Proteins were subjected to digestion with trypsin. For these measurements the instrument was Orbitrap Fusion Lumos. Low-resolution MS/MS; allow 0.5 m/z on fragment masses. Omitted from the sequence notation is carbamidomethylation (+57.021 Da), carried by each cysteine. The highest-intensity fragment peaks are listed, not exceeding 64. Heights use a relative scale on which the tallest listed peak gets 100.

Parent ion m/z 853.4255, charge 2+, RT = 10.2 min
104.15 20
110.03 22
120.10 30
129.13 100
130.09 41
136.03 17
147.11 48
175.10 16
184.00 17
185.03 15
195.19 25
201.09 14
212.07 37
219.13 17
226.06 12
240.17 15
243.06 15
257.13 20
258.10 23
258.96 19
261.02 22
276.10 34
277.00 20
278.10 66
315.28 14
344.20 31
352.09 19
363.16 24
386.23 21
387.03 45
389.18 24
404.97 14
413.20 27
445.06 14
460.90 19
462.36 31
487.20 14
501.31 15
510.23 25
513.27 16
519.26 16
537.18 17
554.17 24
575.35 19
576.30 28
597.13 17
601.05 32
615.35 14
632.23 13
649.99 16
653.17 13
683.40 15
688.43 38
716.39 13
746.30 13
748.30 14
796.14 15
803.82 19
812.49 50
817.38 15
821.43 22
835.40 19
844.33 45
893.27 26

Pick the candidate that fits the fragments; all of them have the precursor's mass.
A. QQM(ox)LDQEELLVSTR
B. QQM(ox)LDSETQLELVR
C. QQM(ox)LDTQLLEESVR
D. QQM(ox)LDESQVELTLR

Candidate A, QQM(ox)LDQEELLVSTR.

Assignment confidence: confident, 98%
Peak identities: precursor-H2O²⁺ = 844.33; b3-NH3 = 387.03; y6 = 688.43; y2 = 276.10; y4 = 462.36; y3 = 363.16; y2-H2O = 258.10; b3-H2O = 386.23; b2 = 257.13; y5 = 575.35; y1 = 175.10; y7 = 817.38; b2-NH3 = 240.17; b5-NH3 = 615.35; b5 = 632.23